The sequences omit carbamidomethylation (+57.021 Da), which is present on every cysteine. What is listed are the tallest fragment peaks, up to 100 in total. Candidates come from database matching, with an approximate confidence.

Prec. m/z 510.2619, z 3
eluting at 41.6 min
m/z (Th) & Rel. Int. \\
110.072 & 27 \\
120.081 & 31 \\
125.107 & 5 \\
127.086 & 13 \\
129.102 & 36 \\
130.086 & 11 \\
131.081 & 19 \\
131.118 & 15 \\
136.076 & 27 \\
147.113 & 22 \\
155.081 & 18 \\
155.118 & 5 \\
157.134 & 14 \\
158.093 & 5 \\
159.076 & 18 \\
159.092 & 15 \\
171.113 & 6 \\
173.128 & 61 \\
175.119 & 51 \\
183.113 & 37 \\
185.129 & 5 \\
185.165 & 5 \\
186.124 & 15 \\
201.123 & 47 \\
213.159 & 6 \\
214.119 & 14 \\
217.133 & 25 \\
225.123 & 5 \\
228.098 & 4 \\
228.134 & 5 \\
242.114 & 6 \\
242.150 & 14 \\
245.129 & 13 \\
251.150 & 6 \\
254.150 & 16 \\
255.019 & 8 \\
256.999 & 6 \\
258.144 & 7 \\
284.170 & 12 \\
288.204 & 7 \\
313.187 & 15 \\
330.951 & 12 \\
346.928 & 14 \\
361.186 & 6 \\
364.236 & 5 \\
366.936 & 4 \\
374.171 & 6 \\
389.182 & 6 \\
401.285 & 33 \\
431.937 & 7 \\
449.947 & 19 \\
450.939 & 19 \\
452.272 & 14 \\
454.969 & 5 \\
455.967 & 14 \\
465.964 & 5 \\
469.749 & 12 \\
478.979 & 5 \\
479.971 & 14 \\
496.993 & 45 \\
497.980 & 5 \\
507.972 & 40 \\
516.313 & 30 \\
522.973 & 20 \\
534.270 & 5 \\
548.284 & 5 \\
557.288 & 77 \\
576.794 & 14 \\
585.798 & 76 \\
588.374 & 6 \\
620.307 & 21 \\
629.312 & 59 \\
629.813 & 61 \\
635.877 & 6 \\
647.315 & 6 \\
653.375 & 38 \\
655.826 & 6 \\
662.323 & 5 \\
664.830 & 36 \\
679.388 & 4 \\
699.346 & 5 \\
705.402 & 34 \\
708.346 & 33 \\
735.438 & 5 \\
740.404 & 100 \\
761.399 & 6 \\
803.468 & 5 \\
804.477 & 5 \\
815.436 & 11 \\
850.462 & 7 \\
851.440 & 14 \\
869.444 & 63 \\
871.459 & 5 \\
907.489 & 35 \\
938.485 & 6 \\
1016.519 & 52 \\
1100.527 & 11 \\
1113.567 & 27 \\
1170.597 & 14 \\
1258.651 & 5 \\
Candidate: LSASGPFESHDLLR
Certainty: firm, 99%
Other candidates: -
Mods: none
Elemental formula: C67H105N19O22
Theoretical neutral mass: 1527.7682 Da
Explained intensity: 62%
Protein match: Proteasome maturation protein (POMP, Q9Y244)
Organism: Homo sapiens
Observed mass: 1527.764 Da
Peak assignments:
  740.404 y6
  557.288 y9^2
  585.798 y10^2
  869.444 y7
  629.813 y11^2 iso1
  173.128 a2
  629.312 y11^2
  1016.519 y8
  175.119 y1
  201.123 b2
  653.375 y5
  183.113 b2-H2O
  664.830 y12^2
  708.346 y13^2
  401.285 y3
  120.081 imm(F)
  516.313 y4
  1113.567 y9
  110.072 imm(H)
  217.133 int(PF-CO)
  620.307 y11-H2O^2
  131.081 int(SA-CO)
  155.081 int(GP)
  159.076 int(SA)
  254.150 b3-H2O
  851.440 y7-H2O
  1170.597 y10
  576.794 y10-H2O^2
  245.129 int(PF)
  127.086 int(GP-CO)
  288.204 y2
  655.826 y12-H2O^2
  389.182 int(SGPF)
  242.114 int(SGP)
  374.171 int(PFE)
  158.093 y1-NH3
  699.346 y13-H2O^2
  548.284 y9-H2O^2

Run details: Sample from Homo sapiens. These are HCD spectra.